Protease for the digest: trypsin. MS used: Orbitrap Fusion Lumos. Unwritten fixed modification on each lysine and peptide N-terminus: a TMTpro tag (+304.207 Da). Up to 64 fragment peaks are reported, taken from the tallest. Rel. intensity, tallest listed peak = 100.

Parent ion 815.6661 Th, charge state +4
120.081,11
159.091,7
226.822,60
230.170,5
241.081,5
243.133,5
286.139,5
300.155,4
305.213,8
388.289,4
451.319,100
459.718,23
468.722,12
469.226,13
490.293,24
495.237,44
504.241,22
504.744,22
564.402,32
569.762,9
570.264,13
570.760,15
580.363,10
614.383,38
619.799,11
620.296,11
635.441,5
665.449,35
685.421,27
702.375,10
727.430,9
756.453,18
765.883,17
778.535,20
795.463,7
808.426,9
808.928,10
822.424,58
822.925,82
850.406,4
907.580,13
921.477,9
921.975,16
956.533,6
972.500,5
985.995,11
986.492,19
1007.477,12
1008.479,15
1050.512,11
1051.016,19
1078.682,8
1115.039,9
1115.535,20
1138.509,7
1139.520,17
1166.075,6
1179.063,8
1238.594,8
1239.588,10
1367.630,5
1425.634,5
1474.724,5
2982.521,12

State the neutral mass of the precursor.
Mass (neutral) 3258.635 Da, computed as (m/z − 1.00728) × 4.

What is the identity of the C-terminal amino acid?
Lysine, K.

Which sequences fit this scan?
TEFLFMDRDALPTEEEQFAAYK
Estimated probability: 99%

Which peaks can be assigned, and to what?
  451.32 y1 +K
  614.38 y2 +Y
  685.42 y3 +A
  756.45 y4 +A
  795.46 b4
  765.88 b10 2+
  822.42 b11 2+ +L
  921.48 b13 2+ +PT
  986.00 b14 2+ +E
  1050.51 b15 2+ +E
  1115.04 b16 2+ +E
  1179.06 b17 2+ +Q
  300.16 internal DAL
  120.08 immonium F
  305.21 tag ion
  822.93 b11 2+ 13C
  921.98 b13 2+ 13C
  986.49 b14 2+ 13C
  1051.02 b15 2+ 13C
  1115.54 b16 2+ 13C
Probably co-isolated: ANPDM[+15.9949]SAMVEGIELTLK, 3+, precursor 815.11. Ions: b2 490.29, y2 564.40, y3 665.45, b4 702.38, y4 778.54, y5 907.58, b7 1007.48